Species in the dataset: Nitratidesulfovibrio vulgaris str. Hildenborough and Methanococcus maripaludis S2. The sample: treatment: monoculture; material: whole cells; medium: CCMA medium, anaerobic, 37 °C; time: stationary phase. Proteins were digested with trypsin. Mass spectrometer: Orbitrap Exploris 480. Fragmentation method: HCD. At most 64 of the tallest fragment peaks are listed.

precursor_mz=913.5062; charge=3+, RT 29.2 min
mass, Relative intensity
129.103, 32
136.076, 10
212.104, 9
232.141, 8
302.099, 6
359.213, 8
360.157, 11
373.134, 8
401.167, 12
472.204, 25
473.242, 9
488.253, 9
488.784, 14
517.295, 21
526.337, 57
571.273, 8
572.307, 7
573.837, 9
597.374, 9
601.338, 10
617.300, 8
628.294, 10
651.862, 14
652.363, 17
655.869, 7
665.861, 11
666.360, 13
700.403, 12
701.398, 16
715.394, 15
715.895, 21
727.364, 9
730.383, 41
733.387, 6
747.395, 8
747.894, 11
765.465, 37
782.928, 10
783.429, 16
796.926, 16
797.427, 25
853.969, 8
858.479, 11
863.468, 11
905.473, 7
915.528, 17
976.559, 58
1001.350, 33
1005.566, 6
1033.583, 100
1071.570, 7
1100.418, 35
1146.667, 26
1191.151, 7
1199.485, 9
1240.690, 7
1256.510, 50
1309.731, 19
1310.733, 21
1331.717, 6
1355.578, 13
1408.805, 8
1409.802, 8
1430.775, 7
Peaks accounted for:
526.34 → y5
597.37 → y6 +A
765.47 → y8 +PA
976.56 → y10 +PN
488.78 → y10(2+)
1033.58 → y11 +G
517.30 → y11(2+)
1146.67 → y12 +I
573.84 → y12(2+)
1309.73 → y13 +Y
1408.81 → y14 +V
359.21 → b3 +KMV
488.25 → b4 +E
617.30 → b5 +E
730.38 → b6 +I
858.48 → b7 +K
665.86 → b11(2+)
715.39 → b12(2+) +V
796.93 → b13(2+) +Y
1071.57 → b19(2+)
129.10 → y1-18
212.10 → PN internal
360.16 → MVE internal
473.24 → PDFI internal
572.31 → PDFIV internal
136.08 → immonium Y
666.36 → b11(2+) 13C
715.90 → b12(2+) 13C
797.43 → b13(2+) 13C
1310.73 → y13 13C
1409.80 → y14 13C
Top hit: KMVEEIKPDFIVYIGPNPAAPGPKK [very strong, 99%]
Modifications: none; Intensity explained: 60%; Bonds covered: 13 of 24; Protein match: F420-dependent methylenetetrahydromethanopterin dehydrogenase (mtd, Q6M099); Position in protein: 54-78; Organism: Methanococcus maripaludis; Measured neutral mass: 2737.497 Da